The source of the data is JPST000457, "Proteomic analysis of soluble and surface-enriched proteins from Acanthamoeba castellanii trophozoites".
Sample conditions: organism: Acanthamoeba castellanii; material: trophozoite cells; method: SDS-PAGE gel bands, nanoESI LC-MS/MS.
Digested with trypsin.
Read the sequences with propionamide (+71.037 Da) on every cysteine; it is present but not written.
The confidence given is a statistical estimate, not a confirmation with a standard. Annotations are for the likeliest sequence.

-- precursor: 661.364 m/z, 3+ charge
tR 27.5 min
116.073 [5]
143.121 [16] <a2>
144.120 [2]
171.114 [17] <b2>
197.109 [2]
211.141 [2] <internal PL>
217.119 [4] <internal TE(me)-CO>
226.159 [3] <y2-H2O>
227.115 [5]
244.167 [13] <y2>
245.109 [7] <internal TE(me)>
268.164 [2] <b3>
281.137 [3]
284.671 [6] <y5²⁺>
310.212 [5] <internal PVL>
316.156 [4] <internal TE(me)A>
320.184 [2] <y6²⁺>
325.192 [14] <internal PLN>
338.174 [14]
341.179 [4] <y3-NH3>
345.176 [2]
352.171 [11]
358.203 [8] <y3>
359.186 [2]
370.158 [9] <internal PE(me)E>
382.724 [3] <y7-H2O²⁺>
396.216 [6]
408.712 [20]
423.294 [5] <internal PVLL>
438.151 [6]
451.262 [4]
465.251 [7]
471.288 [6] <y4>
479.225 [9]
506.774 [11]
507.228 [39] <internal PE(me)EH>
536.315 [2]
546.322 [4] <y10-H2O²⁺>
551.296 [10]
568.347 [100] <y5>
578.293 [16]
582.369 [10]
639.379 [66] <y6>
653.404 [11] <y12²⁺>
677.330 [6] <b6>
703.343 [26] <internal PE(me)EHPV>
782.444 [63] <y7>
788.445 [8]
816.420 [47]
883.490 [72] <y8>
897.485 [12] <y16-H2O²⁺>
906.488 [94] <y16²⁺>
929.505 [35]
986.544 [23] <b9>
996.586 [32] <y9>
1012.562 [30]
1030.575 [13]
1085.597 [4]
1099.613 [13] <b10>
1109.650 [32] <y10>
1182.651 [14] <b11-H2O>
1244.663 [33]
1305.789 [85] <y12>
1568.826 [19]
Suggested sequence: VAPE(me)EHPVLLTE(me)APLNPK
Certainty: 35%
Lower-ranked matches: VAPEE(me)HPVLLTE(me)APLNPK (prob. 35%); VAPE(me)EHPVILTE(me)APLNPK (prob. 15%)
Observed mass: 1981.070 Da